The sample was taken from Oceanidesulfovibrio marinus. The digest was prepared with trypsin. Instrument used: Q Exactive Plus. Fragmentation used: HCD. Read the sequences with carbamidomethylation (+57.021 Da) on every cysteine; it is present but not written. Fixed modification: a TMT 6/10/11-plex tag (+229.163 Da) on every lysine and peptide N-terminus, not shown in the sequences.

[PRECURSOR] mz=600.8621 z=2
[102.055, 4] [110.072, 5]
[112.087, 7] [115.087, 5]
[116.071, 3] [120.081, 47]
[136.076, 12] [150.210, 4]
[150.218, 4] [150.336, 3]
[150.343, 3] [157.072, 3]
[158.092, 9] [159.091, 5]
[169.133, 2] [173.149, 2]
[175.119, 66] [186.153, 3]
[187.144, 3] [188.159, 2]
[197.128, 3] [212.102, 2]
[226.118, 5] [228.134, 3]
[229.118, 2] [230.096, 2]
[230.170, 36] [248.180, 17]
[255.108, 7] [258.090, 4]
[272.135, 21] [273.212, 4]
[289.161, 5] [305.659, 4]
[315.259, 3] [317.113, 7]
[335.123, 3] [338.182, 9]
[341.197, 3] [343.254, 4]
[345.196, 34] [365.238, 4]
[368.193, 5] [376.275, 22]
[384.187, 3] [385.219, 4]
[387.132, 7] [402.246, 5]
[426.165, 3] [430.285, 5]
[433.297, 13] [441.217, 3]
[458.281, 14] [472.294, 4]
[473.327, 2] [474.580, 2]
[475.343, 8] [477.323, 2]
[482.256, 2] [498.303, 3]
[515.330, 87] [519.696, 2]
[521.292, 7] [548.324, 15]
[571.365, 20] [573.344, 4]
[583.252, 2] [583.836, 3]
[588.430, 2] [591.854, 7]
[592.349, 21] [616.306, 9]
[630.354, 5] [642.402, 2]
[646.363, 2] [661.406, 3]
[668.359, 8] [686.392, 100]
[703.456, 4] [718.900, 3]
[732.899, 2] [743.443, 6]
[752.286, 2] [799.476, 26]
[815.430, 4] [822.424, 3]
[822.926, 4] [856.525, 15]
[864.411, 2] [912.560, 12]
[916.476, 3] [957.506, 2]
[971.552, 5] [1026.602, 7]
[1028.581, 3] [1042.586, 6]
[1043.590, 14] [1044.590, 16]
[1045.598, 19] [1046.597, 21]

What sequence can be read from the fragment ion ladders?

The precursor at m/z 600.8621, charge 2+, has a neutral mass of 1199.710 Da.

y series, read from the C-terminus, starting from water plus a proton (19.018):
y1 175.119: +156.101 = R
y2 289.161: +114.042 = N
y3 402.246: +113.085 = L/I
y4 515.330: +113.084 = L/I
y5 630.354: +115.024 = D
y6 743.443: +113.089 = L/I
y7 856.525: +113.082 = L/I
Intact peptide (MH+) less the final y ion: 344.19 = D with the terminal +229.16

b ions, from the N-terminus, starting at a proton (1.007):
b1 345.196: +344.189 = D with the terminal +229.16
b2 458.281: +113.085 = L/I
b3 571.365: +113.084 = L/I
b4 686.392: +115.027 = D
b5 799.476: +113.084 = L/I
b6 912.560: +113.084 = L/I
b7 1026.602: +114.042 = N
Whole peptide (MH+, less water) minus the last b ion: 156.10 = R

The matched peptide is DLLDILNR, calculated mass 1199.708 Da. The mass differences alone cannot distinguish L from I.

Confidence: high, 99%
Assignments: 112.09 = imm(R-NH3) | 158.09 = y1-NH3 | 175.12 = y1 | 228.13 = LN internal | 229.12 = LD internal | 230.17 = tag ion | 272.14 = y2-NH3 | 289.16 = y2 | 345.20 = b1 | 385.22 = y3-NH3 | 402.25 = y3 | 430.29 = a2 | 458.28 = b2 | 498.30 = y4-NH3 | 515.33 = y4 | 571.37 = b3 | 591.85 = precursor-H2O²⁺ | 592.35 = precursor-NH3²⁺ | 630.35 = y5 | 686.39 = b4 | 743.44 = y6 | 799.48 = b5 | 856.53 = y7 | 912.56 = b6 | 1026.60 = b7